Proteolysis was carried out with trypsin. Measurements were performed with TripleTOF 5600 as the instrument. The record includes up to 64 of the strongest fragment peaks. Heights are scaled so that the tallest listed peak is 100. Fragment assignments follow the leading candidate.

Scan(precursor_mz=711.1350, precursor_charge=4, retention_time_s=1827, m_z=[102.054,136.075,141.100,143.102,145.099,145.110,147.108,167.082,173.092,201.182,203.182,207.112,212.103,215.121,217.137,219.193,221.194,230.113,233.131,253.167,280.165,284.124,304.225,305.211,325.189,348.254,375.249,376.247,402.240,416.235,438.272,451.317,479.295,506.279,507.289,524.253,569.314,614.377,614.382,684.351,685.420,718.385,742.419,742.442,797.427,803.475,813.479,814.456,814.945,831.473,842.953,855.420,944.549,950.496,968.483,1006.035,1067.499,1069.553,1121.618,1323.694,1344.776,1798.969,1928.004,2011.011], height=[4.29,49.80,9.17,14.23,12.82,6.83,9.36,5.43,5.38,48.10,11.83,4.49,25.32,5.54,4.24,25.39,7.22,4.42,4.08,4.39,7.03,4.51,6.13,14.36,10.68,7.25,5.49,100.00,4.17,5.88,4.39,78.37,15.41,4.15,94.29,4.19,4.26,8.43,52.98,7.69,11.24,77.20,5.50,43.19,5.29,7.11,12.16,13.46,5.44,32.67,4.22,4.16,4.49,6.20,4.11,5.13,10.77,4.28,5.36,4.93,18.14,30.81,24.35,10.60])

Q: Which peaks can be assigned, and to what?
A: 451.317 is y1 | 614.382 is y2 | 685.420 is y3 | 742.442 is y4 | 813.479 is y5 | 1006.035 is y16^2 | 376.247 is b1 | 507.289 is b2 | 718.385 is b4 | 831.473 is b5 | 944.549 is b6 | 1344.776 is b9 | 814.456 is b12^2 | 842.953 is b13^2 | 1798.969 is b14 | 1928.004 is b15 | 2011.011 is b16-H2O | 348.254 is a1 | 479.295 is a2 | 803.475 is a5 | 173.092 is TA internal | 212.103 is PN internal | 230.113 is TAG internal | 284.124 is PAD internal | 325.189 is PNI internal | 438.272 is PNIL internal | 569.314 is PNILM internal | 102.054 is imm E | 136.075 is imm Y | 305.211 is tag ion

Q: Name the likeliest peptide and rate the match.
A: (+304.21)-AMPNILMLRPADGNETAGAYK(+304.21) [99%]

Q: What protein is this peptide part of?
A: transketolase (Ahy_B09g099515, A0A444XUY6), residues 582 to 602; it is shared, with other genes numbering 1.

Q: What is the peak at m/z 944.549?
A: m/z 944.549: b6, the first 6 residues (AMPNIL), charge 1+.